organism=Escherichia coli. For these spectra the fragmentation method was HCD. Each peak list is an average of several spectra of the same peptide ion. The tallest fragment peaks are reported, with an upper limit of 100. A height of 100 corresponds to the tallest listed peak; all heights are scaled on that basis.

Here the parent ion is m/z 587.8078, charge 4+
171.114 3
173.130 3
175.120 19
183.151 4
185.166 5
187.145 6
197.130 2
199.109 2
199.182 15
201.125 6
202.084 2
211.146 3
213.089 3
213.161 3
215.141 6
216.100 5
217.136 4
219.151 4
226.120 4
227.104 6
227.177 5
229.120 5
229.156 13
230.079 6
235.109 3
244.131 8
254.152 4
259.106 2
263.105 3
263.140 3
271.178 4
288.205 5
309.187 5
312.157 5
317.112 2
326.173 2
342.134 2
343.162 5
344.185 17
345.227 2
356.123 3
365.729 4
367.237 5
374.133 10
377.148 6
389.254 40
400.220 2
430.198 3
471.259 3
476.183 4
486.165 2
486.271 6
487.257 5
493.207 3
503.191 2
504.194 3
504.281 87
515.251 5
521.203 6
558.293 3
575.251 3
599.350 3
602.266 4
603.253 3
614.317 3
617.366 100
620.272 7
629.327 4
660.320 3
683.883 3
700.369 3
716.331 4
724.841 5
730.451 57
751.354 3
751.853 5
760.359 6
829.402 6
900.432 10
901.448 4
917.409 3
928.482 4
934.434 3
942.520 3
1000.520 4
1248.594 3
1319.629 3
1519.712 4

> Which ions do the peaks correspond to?
m/z 175.120: y1
m/z 288.205: y2
m/z 389.254: y3
m/z 504.281: y4
m/z 617.366: y5
m/z 309.187: y5++
m/z 730.451: y6
m/z 365.729: y6++
m/z 259.106: b3
m/z 374.133: b4
m/z 521.203: b5
m/z 620.272: b6
m/z 934.434: b9
m/z 1248.594: b12
m/z 1319.629: b13
m/z 660.320: b13++
m/z 724.841: b14++
m/z 1519.712: b15
m/z 760.359: b15++
m/z 271.178: y2-NH3
m/z 486.271: y4-H2O
m/z 487.257: y4-NH3
m/z 244.131: y4-NH3++
m/z 599.350: y5-H2O
m/z 356.123: b4-H2O
m/z 503.191: b5-H2O
m/z 602.266: b6-H2O
m/z 917.409: b9-NH3
m/z 716.331: b14-NH3++
m/z 751.354: b15-H2O++
m/z 751.853: b15-NH3++
m/z 493.207: a5
m/z 171.114: int(AV)
m/z 173.130: int(VT-CO)
m/z 185.166: int(VI-CO)
m/z 187.145: int(TI-CO)
m/z 197.130: int(TI-H2O)
m/z 199.182: int(II-CO)
m/z 201.125: int(VT)
m/z 202.084: int(SN)
m/z 213.161: int(VI)
m/z 215.141: int(TI)
m/z 216.100: int(TN)
m/z 227.177: int(II)
m/z 229.120: int(ID)
m/z 230.079: int(ND)
m/z 235.109: int(DF-CO)
m/z 263.105: int(DF)
m/z 317.112: int(SND)
m/z 343.162: int(AAEA)
m/z 377.148: int(NDF)
m/z 400.220: int(KAAE)
m/z 430.198: int(TNVD)

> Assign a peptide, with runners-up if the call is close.
#1 GSNDFVTNVDKAAEAVIIDTIR (prob. 99%)

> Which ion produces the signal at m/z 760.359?
The signal at m/z 760.359 corresponds to b15++, namely the first 15 residues (GSNDFVTNVDKAAEA), charge 2+.

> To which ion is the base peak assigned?
Ion: y5. m/z: 617.366. Corresponds to the last 5 residues (IDTIR), charge 1+.